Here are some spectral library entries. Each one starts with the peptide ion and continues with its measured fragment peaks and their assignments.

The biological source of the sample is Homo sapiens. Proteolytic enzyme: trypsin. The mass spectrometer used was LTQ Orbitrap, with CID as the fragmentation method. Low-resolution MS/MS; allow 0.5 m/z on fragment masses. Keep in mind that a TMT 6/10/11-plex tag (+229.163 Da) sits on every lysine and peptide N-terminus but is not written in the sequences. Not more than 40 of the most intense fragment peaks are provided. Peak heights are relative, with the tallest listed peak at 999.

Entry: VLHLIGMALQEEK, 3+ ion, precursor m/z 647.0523
* 532.92  999 "b8(2+)"
* 718.05  766 "b11(2+)"
* 589.53  682 "b9(2+)"
* 891.70  661
* 431.92  540 "b6(2+)"
* 505.21  499 "y2"
* 782.62  488 "b12(2+)"
* 376.23  422 "y1"
* 634.29  408 "y3"
* 497.48  385 "b7(2+)"
* 533.71  367
* 762.24  328 "y4"
* 635.33  327
* 641.23  273 "precursor-H2O(3+)"
* 638.42  269
* 718.93  215
* 875.52  214 "y5"
* 763.27  181 "y4+i"
* 513.23  174
* 523.20  139
* 403.40  135 "b5(2+)"
* 506.27  125 "y2+i"
* 633.37  121
* 474.04  110 "y6(2+)"
* 377.13  107 "y1+i"
* 746.30  99
* 662.65  98
* 484.08  96
* 744.35  95 "y4-H2O"
* 1135.59  92
* 693.61  91
* 590.54  88
* 704.01  85
* 725.17  85
* 805.47  84 "b5"
* 579.32  83 "b3"
* 447.25  83
* 483.33  82
* 346.87  82 "b4(2+)"
* 290.31  81 "b3(2+)"
Posterior probability: 0.99